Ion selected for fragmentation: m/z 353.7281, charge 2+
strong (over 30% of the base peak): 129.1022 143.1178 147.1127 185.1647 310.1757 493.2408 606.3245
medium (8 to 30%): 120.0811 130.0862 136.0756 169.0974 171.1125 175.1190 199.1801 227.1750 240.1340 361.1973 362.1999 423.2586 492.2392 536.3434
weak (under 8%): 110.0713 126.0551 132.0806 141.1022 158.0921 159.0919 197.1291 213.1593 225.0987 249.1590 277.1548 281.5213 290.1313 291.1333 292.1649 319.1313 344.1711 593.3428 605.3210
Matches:
#1 GLIIPPP (prob. 0.75)
#2 GLLLPPP (prob. 0.10)
#3 something else (prob. 0.15)
I/L variants: identical fragment masses.
Neutral mass: 705.442 Da
Peaks accounted for under the best match: 143.1178 a2, 171.1125 b2, 292.1649 y3-H2O, 310.1757 y3, 423.2586 y4, 536.3434 y5

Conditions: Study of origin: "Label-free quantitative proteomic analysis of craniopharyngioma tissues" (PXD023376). Sample origin: Homo sapiens. The sample: material: tumor tissue; clinical group: papillary craniopharyngioma. The sample was digested using trypsin. Run on Q Exactive Plus, fragmented with HCD.